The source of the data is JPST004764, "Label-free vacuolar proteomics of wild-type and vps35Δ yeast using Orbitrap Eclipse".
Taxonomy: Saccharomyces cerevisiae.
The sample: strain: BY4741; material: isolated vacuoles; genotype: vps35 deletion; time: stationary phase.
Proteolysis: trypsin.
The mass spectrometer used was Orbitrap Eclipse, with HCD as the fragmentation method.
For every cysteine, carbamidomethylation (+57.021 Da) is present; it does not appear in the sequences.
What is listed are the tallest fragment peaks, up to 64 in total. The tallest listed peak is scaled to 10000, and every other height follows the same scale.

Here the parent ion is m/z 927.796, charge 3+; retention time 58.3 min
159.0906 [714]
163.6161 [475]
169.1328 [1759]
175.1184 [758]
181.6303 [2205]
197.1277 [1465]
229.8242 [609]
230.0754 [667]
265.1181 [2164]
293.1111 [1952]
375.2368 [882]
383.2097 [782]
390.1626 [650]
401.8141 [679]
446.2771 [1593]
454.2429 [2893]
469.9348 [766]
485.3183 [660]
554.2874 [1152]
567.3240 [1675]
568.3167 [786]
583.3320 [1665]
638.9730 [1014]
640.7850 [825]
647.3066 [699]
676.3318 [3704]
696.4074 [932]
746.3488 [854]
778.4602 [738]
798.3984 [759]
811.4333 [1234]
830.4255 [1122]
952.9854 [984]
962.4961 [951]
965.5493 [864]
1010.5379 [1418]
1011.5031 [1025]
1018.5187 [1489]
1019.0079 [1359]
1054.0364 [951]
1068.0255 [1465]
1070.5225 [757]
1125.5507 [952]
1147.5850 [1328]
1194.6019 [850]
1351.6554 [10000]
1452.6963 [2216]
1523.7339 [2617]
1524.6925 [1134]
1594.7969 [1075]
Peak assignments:
ion	m/z
y_1	175.1184
y_3	375.2368
y_4	446.2771
y_5	583.3320
y_6	696.4074
y_7	811.4333
y_9	1010.5379
y_10	1125.5507
y_12	1351.6554
y_12^2	676.3318
y_13	1452.6963
y_14	1523.7339
y_15	1594.7969
y_20^2	1018.5187
y_21^2	1054.0364
y_24^3	830.4255
b_2	293.1111
b_3	390.1626
b_6	746.3488
y_10-H2O^2	554.2874
y_19-H2O^2	952.9854
a_2	265.1181
int. PV-CO	169.1328
int. PV	197.1277
int. PVWA	454.2429
int. PVWAI	567.3240
imm. W	159.0906
Leading candidate: YEPVWAIGTGLAATPEDAQDIHASIR
Confidence: 99%
Other possibilities: n/a
Modifications: none
Molecular formula: C124H189N33O40
Calculated mass: 2780.3770 Da
Matched intensity: 70%
Protein's organism: Saccharomyces cerevisiae
Precursor neutral mass: 2780.366 Da
Peptide ends: one end was not made by the enzyme
Order not shown by the fragments: Y1-E2, V4-W5, I7-L11, P15-E16, A18-Q19, S24-I25